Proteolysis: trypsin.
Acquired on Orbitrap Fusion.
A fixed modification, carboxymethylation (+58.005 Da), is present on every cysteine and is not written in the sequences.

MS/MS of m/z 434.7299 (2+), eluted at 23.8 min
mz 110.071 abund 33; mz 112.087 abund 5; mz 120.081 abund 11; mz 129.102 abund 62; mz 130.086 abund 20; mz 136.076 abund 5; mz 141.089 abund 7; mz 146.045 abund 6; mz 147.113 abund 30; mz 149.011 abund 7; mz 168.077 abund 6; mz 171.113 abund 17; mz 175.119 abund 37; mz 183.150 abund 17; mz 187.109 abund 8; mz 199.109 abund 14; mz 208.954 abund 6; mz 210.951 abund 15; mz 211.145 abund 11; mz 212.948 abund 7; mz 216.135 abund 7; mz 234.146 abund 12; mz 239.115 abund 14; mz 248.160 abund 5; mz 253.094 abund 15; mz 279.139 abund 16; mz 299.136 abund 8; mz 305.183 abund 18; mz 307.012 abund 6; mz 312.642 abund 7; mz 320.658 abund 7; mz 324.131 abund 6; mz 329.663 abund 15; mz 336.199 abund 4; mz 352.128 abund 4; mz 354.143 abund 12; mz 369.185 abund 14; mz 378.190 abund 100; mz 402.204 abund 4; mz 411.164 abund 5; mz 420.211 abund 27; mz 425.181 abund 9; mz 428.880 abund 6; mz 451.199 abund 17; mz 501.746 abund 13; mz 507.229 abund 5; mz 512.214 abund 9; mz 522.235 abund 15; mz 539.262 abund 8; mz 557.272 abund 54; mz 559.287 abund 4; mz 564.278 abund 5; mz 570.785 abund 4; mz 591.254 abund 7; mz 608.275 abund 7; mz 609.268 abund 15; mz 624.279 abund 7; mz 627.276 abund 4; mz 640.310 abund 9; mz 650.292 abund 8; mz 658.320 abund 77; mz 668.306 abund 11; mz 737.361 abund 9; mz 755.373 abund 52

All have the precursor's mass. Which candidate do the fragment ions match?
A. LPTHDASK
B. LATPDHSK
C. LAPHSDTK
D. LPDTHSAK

A, i.e. LPTHDASK. Ion matches (b and y): 12 for A, 4 for B, 4 for C and 8 for D.

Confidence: 99%
Labelled peaks: H immonium (110.071); y1-H2O (129.102); y1-NH3 (130.086); y1 (147.113); PT-CO internal (171.113); a2 (183.150); PT internal (199.109); b2 (211.145); y2-H2O (216.135); y2 (234.146); TH internal (239.115); HD internal (253.094); y5(2+) (279.139); y3 (305.183); y6-H2O(2+) (320.658); HDA internal (324.131); y6(2+) (329.663); THD internal (354.143); y7-H2O(2+) (369.185); y7(2+) (378.190); y4-H2O (402.204); HDAS internal (411.164); y4 (420.211); THDA internal (425.181); PTHD internal (451.199); PTHDA internal (522.235); y5-H2O (539.262); y5 (557.272); b5 (564.278); PTHDAS internal (609.268); y6-H2O (640.310); y6 (658.320); y7-H2O (737.361); y7 (755.373)